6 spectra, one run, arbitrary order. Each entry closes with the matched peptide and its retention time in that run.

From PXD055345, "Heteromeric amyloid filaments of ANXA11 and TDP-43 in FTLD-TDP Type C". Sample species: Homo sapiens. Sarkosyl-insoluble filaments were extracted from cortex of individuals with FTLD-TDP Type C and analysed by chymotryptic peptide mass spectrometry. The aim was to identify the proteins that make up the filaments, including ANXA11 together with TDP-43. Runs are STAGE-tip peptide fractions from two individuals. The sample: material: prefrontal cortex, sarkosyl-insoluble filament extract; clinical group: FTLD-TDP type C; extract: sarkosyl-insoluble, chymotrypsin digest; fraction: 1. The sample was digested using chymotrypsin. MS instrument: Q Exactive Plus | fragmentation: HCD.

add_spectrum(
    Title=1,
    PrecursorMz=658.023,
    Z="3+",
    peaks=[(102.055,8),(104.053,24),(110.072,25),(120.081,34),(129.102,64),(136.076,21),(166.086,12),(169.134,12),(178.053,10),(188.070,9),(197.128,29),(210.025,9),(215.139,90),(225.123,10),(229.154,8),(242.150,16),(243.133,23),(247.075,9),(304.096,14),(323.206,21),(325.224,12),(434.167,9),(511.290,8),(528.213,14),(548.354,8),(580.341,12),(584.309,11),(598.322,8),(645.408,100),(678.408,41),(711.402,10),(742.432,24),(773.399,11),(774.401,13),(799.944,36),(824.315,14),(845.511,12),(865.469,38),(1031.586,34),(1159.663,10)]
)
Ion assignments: 102.055 a(1), 104.053 imm(M), 120.081 imm(F), 166.086 y(1), 169.134 PV-CO internal, 197.128 PV internal, 215.139 a(2), 225.123 b(2)-H2O, 243.133 b(2), 247.075 MD internal, 304.096 MDG internal, 323.206 y(5)^2, 325.224 PVK internal, 528.213 b(5)-H2O, 548.354 y(4), 580.341 y(10)^2, 645.408 y(5), 678.408 y(12)^2, 742.432 y(14)^2, 799.944 y(15)^2, 845.511 y(7), 865.469 y(16)^2, 1031.586 y(9), 1159.663 y(10)
Leading candidate: EIMDGAPVKGESIPIRLF, confident
Elution time: 96.0 minutes

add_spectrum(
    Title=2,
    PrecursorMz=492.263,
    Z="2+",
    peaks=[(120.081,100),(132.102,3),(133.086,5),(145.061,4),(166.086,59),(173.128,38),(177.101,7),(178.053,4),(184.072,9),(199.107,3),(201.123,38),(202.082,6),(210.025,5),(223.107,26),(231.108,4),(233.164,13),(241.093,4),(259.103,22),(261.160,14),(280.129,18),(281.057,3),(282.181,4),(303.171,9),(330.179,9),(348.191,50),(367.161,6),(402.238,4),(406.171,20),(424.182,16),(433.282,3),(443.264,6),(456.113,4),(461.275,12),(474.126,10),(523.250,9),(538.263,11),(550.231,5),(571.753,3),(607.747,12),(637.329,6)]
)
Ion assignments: 120.081 imm(F), 145.061 GS internal, 166.086 y(1), 173.128 a(2), 184.072 GSG-H2O internal, 201.123 b(2), 202.082 GSG internal, 223.107 y(2), 233.164 LF-CO internal, 259.103 GSGG internal, 261.160 LF internal, 280.129 y(3), 330.179 b(3)-H2O, 348.191 b(3), 367.161 y(4), 406.171 y(5)-H2O, 424.182 y(5), 433.282 a(4), 443.264 b(4)-H2O, 461.275 b(4), 523.250 y(6)
Leading candidate: SLFLVGSGGF, confident
Elution time: 98.0 minutes

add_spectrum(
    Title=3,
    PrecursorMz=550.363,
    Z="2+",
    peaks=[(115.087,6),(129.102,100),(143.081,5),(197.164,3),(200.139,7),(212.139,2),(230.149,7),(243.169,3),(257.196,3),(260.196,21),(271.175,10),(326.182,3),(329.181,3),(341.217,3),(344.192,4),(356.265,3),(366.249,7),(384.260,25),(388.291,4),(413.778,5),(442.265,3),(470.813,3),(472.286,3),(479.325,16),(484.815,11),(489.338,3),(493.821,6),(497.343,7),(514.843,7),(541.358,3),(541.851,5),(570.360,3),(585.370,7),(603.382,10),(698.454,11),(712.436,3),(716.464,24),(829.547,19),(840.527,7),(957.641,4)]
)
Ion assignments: 115.087 a(2), 143.081 b(2), 200.139 AK internal, 212.139 TK-H2O internal, 230.149 TK internal, 243.169 y(2)-NH3, 257.196 KK internal, 260.196 y(2), 271.175 b(3), 326.182 NTK-H2O internal, 329.181 INT internal, 341.217 IIN internal, 344.192 NTK internal, 356.265 a(4), 366.249 b(4)-H2O, 384.260 b(4), 388.291 y(3), 442.265 IINT internal, 470.813 y(8)-NH3^2, 472.286 NTKK internal, 479.325 y(8)^2, 484.815 b(9)^2, 489.338 y(4), 497.343 b(5), 514.843 y(9)^2, 541.358 precursor-H2O^2, 541.851 precursor-NH3^2, 585.370 y(5)-H2O, 603.382 y(5), 698.454 y(6)-H2O, 712.436 b(7), 716.464 y(6), 829.547 y(7), 840.527 b(8), 957.641 y(8)
Leading candidate: AAKIINTKKL, confident
Elution time: 22.7 minutes

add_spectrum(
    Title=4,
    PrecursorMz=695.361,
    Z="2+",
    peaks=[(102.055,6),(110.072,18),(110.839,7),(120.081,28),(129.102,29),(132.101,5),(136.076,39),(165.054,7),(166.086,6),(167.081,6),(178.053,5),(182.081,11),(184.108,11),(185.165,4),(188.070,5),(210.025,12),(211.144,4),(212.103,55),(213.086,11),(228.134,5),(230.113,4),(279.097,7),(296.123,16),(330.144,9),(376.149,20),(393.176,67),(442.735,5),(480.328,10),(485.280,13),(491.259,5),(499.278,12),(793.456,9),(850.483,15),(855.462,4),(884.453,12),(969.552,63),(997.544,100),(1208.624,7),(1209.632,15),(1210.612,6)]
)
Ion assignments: 102.055 imm(E), 120.081 imm(F), 136.076 imm(Y), 182.081 y(1), 184.108 PN-CO internal, 211.144 b(2), 212.103 PN internal, 279.097 y(2)-NH3, 296.123 y(2), 376.149 y(3)-NH3, 393.176 y(3), 480.328 b(4), 499.278 b(9)^2, 793.456 b(7), 850.483 b(8), 969.552 a(9), 997.544 b(9)
Leading candidate: LPLRPSEGFPNY, confident
Elution time: 81.3 minutes

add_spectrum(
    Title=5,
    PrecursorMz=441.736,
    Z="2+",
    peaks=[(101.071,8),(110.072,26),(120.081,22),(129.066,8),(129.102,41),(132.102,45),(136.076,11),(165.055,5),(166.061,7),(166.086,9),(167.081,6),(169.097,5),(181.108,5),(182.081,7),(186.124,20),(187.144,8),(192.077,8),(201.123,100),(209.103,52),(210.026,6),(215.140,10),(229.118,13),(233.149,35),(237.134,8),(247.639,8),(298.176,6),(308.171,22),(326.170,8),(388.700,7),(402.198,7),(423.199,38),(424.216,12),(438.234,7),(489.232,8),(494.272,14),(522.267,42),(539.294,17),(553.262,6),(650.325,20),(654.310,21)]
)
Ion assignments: 101.071 imm(Q), 110.072 imm(H), 132.102 y(1), 181.108 a(2), 209.103 b(2), 215.140 y(2)-H2O, 233.149 y(2), 237.134 HV internal, 308.171 b(3), 423.199 b(4), 494.272 a(5), 522.267 b(5), 650.325 b(6)
Leading candidate: AHVDVQTL, confident
Elution time: 40.5 minutes

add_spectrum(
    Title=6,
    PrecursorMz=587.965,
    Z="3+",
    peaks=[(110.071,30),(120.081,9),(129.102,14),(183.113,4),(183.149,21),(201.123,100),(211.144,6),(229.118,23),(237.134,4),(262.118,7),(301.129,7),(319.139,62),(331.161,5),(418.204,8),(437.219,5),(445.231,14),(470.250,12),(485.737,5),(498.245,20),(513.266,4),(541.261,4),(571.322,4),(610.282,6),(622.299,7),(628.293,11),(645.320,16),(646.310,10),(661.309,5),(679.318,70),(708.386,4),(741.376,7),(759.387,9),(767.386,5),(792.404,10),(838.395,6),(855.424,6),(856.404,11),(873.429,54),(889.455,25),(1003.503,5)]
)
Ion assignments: 110.071 imm(H), 120.081 imm(F), 183.149 PL-CO internal, 201.123 a(2), 211.144 PL internal, 229.118 b(2), 237.134 VH internal, 262.118 GGF internal, 301.129 y(2)-H2O, 319.139 y(2), 331.161 SDK internal, 418.204 y(3), 437.219 b(8)^2, 445.231 y(8)^2, 541.261 b(5)-H2O, 571.322 PLGGFV internal, 622.299 y(5), 628.293 b(6)-H2O, 679.318 y(6), 741.376 b(7)-H2O, 759.387 b(7), 767.386 y(14)^2, 792.404 y(7), 855.424 b(8)-H2O, 856.404 b(8)-NH3, 873.429 b(8), 889.455 y(8), 1003.503 y(9)
Leading candidate: DLSDKSINPLGGFVHY, confident
Elution time: 94.3 minutes